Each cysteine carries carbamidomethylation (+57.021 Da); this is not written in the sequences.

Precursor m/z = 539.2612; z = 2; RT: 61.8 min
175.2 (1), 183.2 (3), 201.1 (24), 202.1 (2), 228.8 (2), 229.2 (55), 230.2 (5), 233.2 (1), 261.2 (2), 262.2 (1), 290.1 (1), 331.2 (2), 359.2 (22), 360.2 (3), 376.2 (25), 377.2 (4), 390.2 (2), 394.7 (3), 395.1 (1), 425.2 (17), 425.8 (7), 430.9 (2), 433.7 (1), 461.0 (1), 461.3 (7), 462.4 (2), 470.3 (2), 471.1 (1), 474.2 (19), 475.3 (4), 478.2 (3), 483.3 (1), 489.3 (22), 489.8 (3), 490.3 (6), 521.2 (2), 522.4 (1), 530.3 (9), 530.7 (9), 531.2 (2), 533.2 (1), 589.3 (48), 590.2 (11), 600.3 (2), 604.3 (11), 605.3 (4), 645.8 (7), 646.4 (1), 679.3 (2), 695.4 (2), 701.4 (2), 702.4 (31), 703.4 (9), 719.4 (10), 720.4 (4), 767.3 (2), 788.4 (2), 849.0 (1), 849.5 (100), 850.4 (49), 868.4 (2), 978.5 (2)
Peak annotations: 359.2 y_3+, 474.2 y_4+, 589.3 y_5+, 702.4 y_6+, 849.5 y_7+, 425.2 y_7++, 978.5 y_8+, 489.8 y_8++, 229.2 b_2+, 376.2 b_3+, 489.3 b_4+, 604.3 b_5+, 719.4 b_6+, 201.1 a_2+, 461.3 a_4+, 788.4 a_7+, 530.3 precursor-H2O++, 360.2 y_3+ iso1, 377.2 b_3+ iso1, 475.3 y_4+ iso1, 590.2 y_5+ iso1, 605.3 b_5+ iso1, 703.4 y_6+ iso1, 720.4 b_6+ iso1, 850.4 y_7+ iso1
Putative peptide: VEFLDDPSR
Probability: 99%
Modifications: none
Chemical formula: C47H72N12O17
Matched intensity: 85%
Bond coverage: 6 of 8
Source protein: 40S ribosomal protein S28 (AB1Y20_021041, A0AB34JII0)
Organism: Prymnesium parvum
Neutral mass: 1076.508 Da
Order not fixed by the main ion series: P7-R9

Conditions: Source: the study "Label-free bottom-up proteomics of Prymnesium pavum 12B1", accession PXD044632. Sample from Prymnesium parvum. enzyme=trypsin. The instrument in this experiment was Orbitrap Fusion; ions were fragmented by CID. MS2 resolution: low (0.5 m/z tolerance).